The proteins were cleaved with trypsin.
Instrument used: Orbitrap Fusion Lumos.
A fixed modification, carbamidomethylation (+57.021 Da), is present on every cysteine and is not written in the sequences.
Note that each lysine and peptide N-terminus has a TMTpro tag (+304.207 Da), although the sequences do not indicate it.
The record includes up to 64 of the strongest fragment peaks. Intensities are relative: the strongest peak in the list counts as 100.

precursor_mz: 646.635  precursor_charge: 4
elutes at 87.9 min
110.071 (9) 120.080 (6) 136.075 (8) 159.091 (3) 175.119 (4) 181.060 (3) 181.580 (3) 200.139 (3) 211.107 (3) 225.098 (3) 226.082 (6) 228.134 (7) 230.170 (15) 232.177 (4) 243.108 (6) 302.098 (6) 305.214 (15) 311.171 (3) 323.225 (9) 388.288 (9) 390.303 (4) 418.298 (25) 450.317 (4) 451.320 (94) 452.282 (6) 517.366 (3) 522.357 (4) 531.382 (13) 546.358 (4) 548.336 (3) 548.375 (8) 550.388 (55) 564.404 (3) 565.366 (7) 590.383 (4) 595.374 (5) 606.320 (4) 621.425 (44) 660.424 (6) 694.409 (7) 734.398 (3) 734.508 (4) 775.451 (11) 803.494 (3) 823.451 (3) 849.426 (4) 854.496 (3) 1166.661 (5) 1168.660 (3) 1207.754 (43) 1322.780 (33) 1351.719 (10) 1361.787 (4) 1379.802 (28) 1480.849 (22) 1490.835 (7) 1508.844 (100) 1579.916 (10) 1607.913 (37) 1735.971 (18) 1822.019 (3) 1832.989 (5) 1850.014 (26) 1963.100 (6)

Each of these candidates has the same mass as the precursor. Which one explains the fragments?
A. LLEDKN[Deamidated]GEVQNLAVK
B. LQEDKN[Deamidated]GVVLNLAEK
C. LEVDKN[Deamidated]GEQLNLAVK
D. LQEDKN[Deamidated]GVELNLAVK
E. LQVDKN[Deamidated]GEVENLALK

A fits best. Count the b and y ions that match: 16 for A, 5 for B, 8 for C, 11 for D and 4 for E.

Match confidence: 99%
What each peak is:
1508.844 b(8)
451.320 y(1)
550.388 y(2)
621.425 y(3)
1207.754 b(5)
1607.913 b(9)
1322.780 b(6)
1379.802 b(7)
1850.014 b(11)
418.298 b(1)
1480.849 a(8)
1735.971 b(10)
305.214 tag ion
531.382 b(2)
775.451 b(4)
1579.916 a(9)
1490.835 b(8)-H2O
228.134 int. VQ
243.108 int. QN
660.424 b(3)
302.098 int. N[Deamidated]GE
1963.100 b(12)
595.374 b(5)-H2O²⁺
1832.989 b(11)-NH3
734.508 y(4)
1361.787 b(7)-H2O
390.303 a(1)
548.336 int. DK
200.139 int. VQ-CO
734.398 int. KN[Deamidated]GE
1822.019 a(11)